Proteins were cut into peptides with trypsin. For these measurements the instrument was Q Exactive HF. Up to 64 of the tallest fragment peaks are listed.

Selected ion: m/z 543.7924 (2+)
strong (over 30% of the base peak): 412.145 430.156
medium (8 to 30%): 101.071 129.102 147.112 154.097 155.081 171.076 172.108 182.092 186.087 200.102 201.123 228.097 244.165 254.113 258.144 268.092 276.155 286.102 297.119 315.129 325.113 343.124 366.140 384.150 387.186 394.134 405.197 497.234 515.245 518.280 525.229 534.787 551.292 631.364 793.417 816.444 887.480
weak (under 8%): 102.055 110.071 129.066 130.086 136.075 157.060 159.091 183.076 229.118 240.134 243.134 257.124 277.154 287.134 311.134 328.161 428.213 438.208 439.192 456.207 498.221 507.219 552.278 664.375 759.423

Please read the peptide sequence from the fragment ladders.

Given a precursor m/z of 543.7924 and a charge of 2+, the neutral mass equals 1085.570 Da.

For the y series, read from the C-terminus and start from water plus a proton (19.018):
y1 147.112: +128.094 = K
y2 276.155: +129.043 = E
y3 405.197: +129.042 = E
y4 518.280: +113.083 = L/I
y5 631.364: +113.084 = L/I
y6 759.423: +128.059 = Q
y7 816.444: +57.021 = G
y8 887.480: +71.036 = A
Spacing between the final y ion and MH+: 199.10 = a gap (could be A + Q, in either order)

b series, N-terminal residue first, counted from a proton (1.007):
b2 200.102: +199.095 = a gap (could be A + Q, in either order)
b? 328.161: +128.059 = a gap (could be Q, or A + G, in either order)

Combined: [199.095 Da]AGQLLEEK. These steps give only the mass of each gap. Read L as L or I.

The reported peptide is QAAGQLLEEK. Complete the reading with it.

The gap of 199.095 is QA, calculated 199.096.
Peptide mass: 1085.572 Da (calculated).

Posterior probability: 99%
Matched peaks:
534.787: precursor-H2O^2
129.102: y1-H2O
147.112: y1
631.364: y5
518.280: y4
887.480: y8
816.444: y7
387.186: y3-H2O
258.144: y2-H2O
276.155: y2
182.092: b2-H2O
200.102: b2
172.108: a2
551.292: b6-H2O
101.071: a1
405.197: y3
254.113: b3-NH3
793.417: b8-H2O
439.192: b5-NH3
130.086: y1-NH3
257.124: internal-AGQ
664.375: b7-H2O
438.208: b5-H2O
183.076: b2-NH3
311.134: b4-NH3
328.161: b4
102.055: immonium E
759.423: y6
552.278: b6-NH3